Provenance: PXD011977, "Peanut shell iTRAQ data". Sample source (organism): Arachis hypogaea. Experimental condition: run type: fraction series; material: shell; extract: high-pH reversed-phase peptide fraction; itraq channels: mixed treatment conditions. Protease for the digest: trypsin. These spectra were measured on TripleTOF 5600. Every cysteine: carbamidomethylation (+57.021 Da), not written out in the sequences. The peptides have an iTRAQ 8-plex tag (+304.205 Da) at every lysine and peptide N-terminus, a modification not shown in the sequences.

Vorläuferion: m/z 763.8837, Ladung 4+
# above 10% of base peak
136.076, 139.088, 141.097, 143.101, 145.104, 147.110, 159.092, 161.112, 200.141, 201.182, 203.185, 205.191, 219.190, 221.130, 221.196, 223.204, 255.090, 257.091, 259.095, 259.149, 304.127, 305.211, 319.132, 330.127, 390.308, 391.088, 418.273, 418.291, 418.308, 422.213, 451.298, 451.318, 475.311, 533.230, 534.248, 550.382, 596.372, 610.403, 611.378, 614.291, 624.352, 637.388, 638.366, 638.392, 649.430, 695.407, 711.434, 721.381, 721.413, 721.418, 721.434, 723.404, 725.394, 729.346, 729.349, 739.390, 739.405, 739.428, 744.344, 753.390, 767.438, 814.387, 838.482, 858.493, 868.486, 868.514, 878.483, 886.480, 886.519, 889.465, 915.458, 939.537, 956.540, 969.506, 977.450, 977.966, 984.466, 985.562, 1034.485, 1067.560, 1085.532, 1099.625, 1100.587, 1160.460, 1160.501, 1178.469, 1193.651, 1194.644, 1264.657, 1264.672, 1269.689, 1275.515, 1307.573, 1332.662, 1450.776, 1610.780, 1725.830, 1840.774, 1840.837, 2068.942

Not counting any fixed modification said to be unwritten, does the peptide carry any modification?
No, none to report.

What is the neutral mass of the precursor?
The m/z less the proton mass (1.00728), all multiplied by 4, is 3051.506 Da.

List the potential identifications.
LGYTFVNIDDCWAELNRDDK
Confidence in the match: 99%

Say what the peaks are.
136.076 -> imm(Y), 159.092 -> imm(W), 305.211 -> tag ion, 390.308 -> a_1, 391.088 -> internal-DDC, 418.291 -> b_1, 451.318 -> y_1, 475.311 -> b_2, 614.291 -> y_12+++, 638.392 -> b_3, 711.434 -> a_4, 721.418 -> b_4-H2O, 739.428 -> b_4, 868.486 -> b_5-H2O, 886.480 -> b_5, 977.450 -> y_13++, 985.562 -> b_6, 1034.485 -> y_14++, 1099.625 -> b_7, 1193.651 -> y_7, 1264.672 -> y_8, 1450.776 -> y_9, 1610.780 -> y_10, 1725.830 -> y_11, 1840.837 -> y_12

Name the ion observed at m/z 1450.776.
That peak, m/z 1450.776, is y_9: the last 9 residues (WAELNRDDK), charge 1+.